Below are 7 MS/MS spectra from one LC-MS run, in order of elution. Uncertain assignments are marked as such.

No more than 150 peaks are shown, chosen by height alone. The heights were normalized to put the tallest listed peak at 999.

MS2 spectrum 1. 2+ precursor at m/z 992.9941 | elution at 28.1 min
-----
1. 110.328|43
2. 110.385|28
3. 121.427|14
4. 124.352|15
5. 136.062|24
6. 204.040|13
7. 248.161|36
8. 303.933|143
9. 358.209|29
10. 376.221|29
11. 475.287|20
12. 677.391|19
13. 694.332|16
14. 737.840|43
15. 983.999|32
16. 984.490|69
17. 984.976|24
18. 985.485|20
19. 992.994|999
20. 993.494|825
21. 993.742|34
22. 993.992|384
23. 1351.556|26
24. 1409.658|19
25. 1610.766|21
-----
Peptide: RLENGSSSSSTTTTTVQTK [90%]
Formula: C78H137N25O35; Precursor mass error: +1.4 ppm; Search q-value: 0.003; Observed mass: 1983.974 Da; Residues whose order the peaks leave open: R1-T13, T18-K19
Ions assigned:
m/z 248.16: y2
m/z 376.22: y3
m/z 475.29: y4
m/z 677.39: y6
m/z 1409.66: b14
m/z 358.21: y3-H2O
m/z 984.00: precursor-H2O 2+
m/z 984.49: precursor-NH3 2+
m/z 992.99: precursor 2+
m/z 993.49: precursor 2+ isotope
m/z 993.99: precursor 2+ 2nd isotope

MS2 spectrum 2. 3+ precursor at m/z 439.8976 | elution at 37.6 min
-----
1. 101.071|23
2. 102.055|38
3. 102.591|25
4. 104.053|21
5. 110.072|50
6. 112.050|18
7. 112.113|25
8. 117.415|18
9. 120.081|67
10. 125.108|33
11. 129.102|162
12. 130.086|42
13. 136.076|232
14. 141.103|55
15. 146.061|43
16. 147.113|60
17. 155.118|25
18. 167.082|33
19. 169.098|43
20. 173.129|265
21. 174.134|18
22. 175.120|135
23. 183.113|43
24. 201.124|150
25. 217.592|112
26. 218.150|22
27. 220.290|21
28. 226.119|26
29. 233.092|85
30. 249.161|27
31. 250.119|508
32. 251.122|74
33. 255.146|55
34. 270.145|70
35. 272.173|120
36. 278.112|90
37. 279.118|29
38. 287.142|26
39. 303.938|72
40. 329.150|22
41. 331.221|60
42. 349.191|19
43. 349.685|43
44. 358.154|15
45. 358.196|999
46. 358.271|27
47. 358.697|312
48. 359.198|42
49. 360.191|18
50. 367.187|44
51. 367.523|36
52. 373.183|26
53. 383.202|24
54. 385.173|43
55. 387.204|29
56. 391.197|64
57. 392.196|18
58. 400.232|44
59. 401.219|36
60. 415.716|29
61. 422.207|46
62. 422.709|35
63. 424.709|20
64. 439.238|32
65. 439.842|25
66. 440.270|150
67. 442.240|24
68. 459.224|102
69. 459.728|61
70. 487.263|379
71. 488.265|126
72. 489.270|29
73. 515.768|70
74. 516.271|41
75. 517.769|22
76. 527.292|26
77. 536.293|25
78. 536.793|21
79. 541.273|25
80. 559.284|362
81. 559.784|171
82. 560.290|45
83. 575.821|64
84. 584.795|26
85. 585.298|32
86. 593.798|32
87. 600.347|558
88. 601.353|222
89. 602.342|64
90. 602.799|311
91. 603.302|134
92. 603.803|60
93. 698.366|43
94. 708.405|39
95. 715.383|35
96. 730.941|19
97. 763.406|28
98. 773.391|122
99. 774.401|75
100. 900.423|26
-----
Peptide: LSSLSDPASERR [99%]
Formula: C53H92N18O21; Precursor mass error: +1.9 ppm; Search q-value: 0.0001; Observed mass: 1316.671 Da; Residues whose order the peaks leave open: S5-D6, P7-E10
Ions assigned:
m/z 175.12: y1
m/z 331.22: y2
m/z 715.38: y6
m/z 358.20: y6 2+
m/z 459.22: y8 2+
m/z 515.77: y9 2+
m/z 559.28: y10 2+
m/z 602.80: y11 2+
m/z 201.12: b2
m/z 698.37: y6-NH3
m/z 349.19: y6-H2O 2+
m/z 349.69: y6-NH3 2+
m/z 900.42: y8-NH3
m/z 593.80: y11-H2O 2+
m/z 183.11: b2-H2O
m/z 270.15: b3-H2O
m/z 173.13: a2
m/z 141.10: int PA-CO
m/z 169.10: int PA
m/z 373.18: int SER
m/z 385.17: int PASE
m/z 541.27: int PASER
m/z 102.06: immonium E
m/z 174.13: a2 isotope
m/z 358.70: y6 2+ isotope
m/z 359.20: y6 2+ 2nd isotope
m/z 459.73: y8 2+ isotope
m/z 516.27: y9 2+ isotope
m/z 559.78: y10 2+ isotope
m/z 560.29: y10 2+ 2nd isotope
m/z 603.30: y11 2+ isotope
m/z 603.80: y11 2+ 2nd isotope
Probably mixed in: NYLSQPR, 2+, precursor 439.23. Ions: y2 272.17, b2 278.11, b3 391.20, y3 400.23, y4 487.26, y5 600.35, y6 763.41

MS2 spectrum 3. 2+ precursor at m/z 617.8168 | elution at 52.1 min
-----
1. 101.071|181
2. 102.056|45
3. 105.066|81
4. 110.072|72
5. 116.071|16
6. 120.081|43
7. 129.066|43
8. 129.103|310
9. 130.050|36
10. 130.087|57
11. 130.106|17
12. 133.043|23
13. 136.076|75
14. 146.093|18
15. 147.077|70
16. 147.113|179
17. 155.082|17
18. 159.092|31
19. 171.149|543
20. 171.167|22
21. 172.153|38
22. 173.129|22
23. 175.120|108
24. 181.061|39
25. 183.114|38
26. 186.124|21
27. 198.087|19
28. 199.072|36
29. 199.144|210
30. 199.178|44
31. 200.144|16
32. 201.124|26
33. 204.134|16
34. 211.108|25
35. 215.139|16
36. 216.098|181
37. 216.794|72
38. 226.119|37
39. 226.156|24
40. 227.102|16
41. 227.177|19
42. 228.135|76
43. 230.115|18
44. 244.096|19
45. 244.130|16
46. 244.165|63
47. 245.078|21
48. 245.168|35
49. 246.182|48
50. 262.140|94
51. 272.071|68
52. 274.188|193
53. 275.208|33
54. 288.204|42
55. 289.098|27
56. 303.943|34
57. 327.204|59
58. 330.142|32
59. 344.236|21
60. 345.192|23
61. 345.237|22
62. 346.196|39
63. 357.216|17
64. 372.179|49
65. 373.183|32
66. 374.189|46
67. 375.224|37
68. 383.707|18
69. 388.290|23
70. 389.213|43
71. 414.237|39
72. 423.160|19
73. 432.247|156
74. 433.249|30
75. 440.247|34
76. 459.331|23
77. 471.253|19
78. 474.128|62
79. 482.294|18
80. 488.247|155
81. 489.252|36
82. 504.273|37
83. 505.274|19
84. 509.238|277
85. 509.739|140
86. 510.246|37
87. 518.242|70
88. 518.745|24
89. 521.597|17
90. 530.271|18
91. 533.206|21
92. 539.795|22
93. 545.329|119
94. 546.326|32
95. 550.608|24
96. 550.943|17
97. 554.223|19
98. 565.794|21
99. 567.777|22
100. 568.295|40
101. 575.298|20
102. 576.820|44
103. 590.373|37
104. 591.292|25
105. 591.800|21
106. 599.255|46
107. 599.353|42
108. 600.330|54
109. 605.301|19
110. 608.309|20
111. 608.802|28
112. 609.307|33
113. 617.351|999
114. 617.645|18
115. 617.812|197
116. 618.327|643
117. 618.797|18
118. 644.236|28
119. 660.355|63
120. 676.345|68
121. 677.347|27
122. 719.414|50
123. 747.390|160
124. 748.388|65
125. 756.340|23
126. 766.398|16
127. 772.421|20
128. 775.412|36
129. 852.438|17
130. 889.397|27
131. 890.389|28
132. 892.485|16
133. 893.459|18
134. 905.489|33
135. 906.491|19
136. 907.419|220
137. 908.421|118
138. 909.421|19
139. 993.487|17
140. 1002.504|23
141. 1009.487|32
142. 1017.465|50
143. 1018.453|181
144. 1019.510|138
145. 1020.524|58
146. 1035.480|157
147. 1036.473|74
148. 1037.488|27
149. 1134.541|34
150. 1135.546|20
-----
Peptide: SQNWEMAIKK [90%]
Formula: C54H87N15O16S; Precursor mass error: +1.2 ppm; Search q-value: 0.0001; Observed mass: 1233.619 Da; Residues whose order the peaks leave open: S1-Q2
Ions assigned:
m/z 147.11: y1
m/z 275.21: y2
m/z 388.29: y3
m/z 459.33: y4
m/z 590.37: y5
m/z 719.41: y6
m/z 905.49: y7
m/z 216.10: b2
m/z 330.14: b3
m/z 129.10: y1-H2O
m/z 130.09: y1-NH3
m/z 1002.50: y8-NH3
m/z 565.79: y9-NH3 2+
m/z 198.09: b2-H2O
m/z 199.07: b2-NH3
m/z 609.31: precursor-NH3 2+
m/z 101.07: immonium Q
m/z 102.06: immonium E
m/z 159.09: immonium W
m/z 130.11: y1-H2O isotope
m/z 906.49: y7 isotope
Probably mixed in: VVQC[Carbamidomethyl]SDLGLDK, 2+, precursor 617.31. Ions: b2 199.14, y2 262.14, b3 327.20, y3 375.22, y4 432.25, y5 545.33, y6 660.36, y7 747.39, y8 907.42, y9 1035.48, y10 1134.54

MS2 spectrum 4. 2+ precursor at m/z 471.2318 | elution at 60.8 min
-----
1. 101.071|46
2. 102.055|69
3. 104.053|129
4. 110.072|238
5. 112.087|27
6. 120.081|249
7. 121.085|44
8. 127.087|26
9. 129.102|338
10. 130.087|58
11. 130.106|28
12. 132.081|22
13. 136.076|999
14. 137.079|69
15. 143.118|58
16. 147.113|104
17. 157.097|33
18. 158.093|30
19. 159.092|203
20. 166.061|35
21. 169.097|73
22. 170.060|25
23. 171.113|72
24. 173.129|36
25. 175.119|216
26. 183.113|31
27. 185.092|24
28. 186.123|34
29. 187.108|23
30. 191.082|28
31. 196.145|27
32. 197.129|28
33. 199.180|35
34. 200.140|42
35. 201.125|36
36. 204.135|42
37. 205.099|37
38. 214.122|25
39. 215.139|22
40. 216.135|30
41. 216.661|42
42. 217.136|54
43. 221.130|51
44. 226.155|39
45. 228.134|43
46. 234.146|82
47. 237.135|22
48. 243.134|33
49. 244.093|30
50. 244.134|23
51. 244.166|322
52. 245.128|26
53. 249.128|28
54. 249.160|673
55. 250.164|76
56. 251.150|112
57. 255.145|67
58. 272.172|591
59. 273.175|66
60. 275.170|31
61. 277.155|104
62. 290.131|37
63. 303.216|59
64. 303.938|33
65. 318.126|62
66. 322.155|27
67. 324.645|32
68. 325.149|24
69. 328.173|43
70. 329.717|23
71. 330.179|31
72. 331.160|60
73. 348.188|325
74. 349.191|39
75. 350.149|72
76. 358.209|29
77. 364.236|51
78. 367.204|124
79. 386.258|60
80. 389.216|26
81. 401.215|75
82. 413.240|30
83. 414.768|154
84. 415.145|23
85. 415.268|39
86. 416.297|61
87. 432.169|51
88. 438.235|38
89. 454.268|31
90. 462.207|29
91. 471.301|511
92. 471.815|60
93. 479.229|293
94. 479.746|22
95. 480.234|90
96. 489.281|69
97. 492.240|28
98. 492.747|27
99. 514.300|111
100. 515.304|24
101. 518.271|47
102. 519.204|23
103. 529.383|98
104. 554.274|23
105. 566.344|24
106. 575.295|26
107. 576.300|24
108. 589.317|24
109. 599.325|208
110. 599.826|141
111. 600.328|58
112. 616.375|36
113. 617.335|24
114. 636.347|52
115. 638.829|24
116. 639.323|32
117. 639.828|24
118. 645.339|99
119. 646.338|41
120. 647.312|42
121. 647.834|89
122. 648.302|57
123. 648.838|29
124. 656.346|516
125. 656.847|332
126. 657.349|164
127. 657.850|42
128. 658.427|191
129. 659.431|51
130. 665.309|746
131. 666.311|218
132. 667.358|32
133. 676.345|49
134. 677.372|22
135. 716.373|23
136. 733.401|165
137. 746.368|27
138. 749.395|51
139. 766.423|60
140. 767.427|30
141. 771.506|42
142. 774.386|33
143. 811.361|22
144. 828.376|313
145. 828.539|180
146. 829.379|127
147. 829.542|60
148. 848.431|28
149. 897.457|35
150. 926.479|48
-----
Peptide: IYWMNSK [99%]
Formula: C44H64N10O11S; Precursor mass error: +1.5 ppm; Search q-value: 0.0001; Observed mass: 940.449 Da; Residues whose order the peaks leave open: none
Ions assigned:
m/z 147.11: y1
m/z 234.15: y2
m/z 348.19: y3
m/z 479.23: y4
m/z 665.31: y5
m/z 828.38: y6
m/z 277.16: b2
m/z 129.10: y1-H2O
m/z 130.09: y1-NH3
m/z 216.14: y2-H2O
m/z 330.18: y3-H2O
m/z 331.16: y3-NH3
m/z 462.21: y4-NH3
m/z 324.65: y5-NH3 2+
m/z 249.16: a2
m/z 432.17: int WMN
m/z 519.20: int WMNS
m/z 104.05: immonium M
m/z 136.08: immonium Y
m/z 159.09: immonium W
m/z 130.11: y1-H2O isotope
m/z 137.08: immonium Y isotope
m/z 250.16: a2 isotope
m/z 325.15: y5-NH3 2+ isotope
m/z 349.19: y3 isotope
m/z 480.23: y4 isotope
m/z 666.31: y5 isotope
m/z 829.38: y6 isotope
Probably mixed in: VNGRPLEMIEPR, 3+, precursor 470.92. Ions: y1 175.12, y2 272.17, y3 401.22, y4 514.30, y5 645.34, b7 766.42, y6 774.39, b8 897.46

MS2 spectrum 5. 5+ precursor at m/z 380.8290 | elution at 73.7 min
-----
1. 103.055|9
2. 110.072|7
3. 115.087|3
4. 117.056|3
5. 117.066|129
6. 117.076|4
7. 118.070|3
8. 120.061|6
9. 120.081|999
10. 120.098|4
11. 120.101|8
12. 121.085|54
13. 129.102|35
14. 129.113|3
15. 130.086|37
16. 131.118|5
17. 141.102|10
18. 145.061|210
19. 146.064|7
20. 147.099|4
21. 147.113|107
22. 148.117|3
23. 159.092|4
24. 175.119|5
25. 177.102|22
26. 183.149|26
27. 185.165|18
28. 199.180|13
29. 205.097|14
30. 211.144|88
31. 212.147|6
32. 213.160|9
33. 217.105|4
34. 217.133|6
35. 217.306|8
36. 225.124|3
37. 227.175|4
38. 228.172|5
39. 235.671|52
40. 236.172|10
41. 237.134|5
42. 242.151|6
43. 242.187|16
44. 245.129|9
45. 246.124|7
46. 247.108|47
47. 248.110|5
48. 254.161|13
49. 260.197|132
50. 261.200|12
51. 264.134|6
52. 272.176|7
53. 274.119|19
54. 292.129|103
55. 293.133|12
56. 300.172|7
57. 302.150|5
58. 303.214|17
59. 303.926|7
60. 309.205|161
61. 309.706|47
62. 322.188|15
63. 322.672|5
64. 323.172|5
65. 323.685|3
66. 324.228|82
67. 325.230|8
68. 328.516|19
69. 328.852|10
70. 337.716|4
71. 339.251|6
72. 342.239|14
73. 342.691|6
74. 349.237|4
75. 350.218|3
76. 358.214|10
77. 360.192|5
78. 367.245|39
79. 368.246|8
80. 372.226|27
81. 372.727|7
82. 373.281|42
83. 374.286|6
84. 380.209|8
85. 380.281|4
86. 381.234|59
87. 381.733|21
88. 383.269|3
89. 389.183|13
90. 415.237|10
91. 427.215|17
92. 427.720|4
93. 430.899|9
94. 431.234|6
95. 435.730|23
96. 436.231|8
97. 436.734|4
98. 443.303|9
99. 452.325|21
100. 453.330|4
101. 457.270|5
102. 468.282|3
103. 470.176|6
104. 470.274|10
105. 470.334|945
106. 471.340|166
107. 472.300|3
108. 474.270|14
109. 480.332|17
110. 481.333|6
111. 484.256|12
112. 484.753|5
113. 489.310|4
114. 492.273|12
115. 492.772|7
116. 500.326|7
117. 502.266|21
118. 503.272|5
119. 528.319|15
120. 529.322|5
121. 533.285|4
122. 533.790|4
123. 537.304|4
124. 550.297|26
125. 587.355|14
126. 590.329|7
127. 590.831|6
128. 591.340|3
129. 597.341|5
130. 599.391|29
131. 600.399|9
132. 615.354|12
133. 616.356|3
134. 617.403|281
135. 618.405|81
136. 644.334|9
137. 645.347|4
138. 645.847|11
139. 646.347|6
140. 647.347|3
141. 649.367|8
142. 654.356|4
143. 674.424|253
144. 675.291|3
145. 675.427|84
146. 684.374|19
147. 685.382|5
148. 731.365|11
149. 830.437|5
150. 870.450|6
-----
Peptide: no reliable match
Observed mass: 1899.109 Da

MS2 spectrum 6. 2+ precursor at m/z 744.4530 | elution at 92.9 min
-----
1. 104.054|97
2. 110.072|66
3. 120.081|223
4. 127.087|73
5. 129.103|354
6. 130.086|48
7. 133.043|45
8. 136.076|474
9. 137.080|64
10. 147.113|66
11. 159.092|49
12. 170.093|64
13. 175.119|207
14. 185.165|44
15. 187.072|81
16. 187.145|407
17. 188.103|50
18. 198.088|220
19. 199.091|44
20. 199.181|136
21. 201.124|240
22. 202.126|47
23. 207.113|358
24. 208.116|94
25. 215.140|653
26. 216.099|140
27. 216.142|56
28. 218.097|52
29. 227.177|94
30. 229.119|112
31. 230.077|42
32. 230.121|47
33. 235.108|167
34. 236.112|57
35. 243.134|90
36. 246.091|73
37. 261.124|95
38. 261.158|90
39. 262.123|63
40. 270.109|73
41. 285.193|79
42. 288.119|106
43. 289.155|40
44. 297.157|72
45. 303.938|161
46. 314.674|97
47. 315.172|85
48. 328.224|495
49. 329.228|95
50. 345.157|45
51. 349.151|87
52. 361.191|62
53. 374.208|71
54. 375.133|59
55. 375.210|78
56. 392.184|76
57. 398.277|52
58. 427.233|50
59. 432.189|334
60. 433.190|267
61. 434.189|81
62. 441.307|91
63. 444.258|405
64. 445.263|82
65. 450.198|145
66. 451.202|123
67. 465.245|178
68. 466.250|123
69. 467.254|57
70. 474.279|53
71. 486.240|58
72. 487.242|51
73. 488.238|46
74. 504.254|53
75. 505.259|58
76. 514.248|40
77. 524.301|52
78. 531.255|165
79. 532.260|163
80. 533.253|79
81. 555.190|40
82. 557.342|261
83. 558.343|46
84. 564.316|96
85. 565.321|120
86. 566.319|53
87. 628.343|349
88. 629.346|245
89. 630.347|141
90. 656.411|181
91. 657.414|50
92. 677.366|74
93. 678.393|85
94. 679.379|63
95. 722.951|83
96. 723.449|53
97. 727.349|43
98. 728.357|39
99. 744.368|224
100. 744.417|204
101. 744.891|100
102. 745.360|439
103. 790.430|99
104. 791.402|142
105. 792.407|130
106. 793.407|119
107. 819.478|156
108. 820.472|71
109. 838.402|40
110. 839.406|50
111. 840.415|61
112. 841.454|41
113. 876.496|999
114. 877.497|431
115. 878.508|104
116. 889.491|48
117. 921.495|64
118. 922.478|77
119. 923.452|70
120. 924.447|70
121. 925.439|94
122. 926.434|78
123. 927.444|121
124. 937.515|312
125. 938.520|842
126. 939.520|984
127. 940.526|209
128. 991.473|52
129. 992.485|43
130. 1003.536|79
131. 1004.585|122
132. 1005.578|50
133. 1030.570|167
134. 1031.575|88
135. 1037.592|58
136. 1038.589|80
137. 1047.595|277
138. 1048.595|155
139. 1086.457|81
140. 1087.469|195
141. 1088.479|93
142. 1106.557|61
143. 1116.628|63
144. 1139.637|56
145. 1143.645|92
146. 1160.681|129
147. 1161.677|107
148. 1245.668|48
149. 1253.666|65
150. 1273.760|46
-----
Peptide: TLLLHPAIFGLHR [80%]
Observed mass: 1486.891 Da
Ions assigned:
m/z 175.12: y1
m/z 1047.60: y9
m/z 524.30: y9 2+
m/z 1160.68: y10
m/z 1273.76: y11
m/z 215.14: b2
m/z 328.22: b3
m/z 441.31: b4
m/z 1030.57: y9-NH3
m/z 1143.65: y10-NH3
m/z 187.15: a2
m/z 110.07: immonium H
m/z 120.08: immonium F
m/z 216.14: b2 isotope
m/z 329.23: b3 isotope
m/z 1031.58: y9-NH3 isotope
m/z 1048.60: y9 isotope
m/z 1161.68: y10 isotope
Probably mixed in: SFNTVPYIVGFNK, 2+, precursor 743.39. Ions: y1 147.11, b2 235.11, y2 261.16, b3 349.15, b4 450.20, y4 465.25, y5 564.32, y8 937.52

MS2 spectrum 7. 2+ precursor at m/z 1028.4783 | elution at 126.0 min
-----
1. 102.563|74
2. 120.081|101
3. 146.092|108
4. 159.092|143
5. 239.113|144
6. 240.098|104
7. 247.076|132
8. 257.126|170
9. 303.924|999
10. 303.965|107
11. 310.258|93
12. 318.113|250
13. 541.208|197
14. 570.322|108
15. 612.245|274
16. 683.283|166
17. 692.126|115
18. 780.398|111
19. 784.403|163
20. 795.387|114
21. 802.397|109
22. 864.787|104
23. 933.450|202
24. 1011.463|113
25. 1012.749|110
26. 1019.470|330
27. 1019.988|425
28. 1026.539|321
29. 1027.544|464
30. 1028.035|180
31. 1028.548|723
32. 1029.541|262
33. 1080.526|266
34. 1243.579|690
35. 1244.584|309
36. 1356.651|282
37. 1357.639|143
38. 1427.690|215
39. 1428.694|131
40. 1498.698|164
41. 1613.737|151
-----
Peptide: QQWDAAIYFMEEALQGR [90%]
Formula: C92H134N24O28S; Precursor mass error: -4.8 ppm; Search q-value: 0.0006; Observed mass: 2054.942 Da; Residues whose order the peaks leave open: D4-A5, E11-R17
Ions assigned:
m/z 802.40: y7
m/z 933.45: y8
m/z 1080.53: y9
m/z 1243.58: y10
m/z 1356.65: y11
m/z 1427.69: y12
m/z 1613.74: y14
m/z 257.13: b2
m/z 784.40: y7-H2O
m/z 239.11: b2-H2O
m/z 240.10: b2-NH3
m/z 541.21: b4-NH3
m/z 612.25: b5-NH3
m/z 683.28: b6-NH3
m/z 795.39: b7-H2O
m/z 1019.47: precursor-H2O 2+
m/z 1019.99: precursor-NH3 2+
m/z 120.08: immonium F
m/z 159.09: immonium W
m/z 1244.58: y10 isotope
m/z 1428.69: y12 isotope

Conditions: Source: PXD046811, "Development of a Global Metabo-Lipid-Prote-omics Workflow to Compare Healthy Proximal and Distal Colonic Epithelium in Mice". The specimen is from Mus musculus. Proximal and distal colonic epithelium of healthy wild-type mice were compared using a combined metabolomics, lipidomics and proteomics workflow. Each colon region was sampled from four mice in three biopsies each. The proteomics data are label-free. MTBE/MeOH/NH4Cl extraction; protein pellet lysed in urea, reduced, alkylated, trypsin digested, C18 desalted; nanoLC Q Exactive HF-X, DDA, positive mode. Recorded for this sample: genotype: wild type; health: healthy. The peptides come from proteins digested with trypsin. Acquired on Q Exactive HF-X with HCD.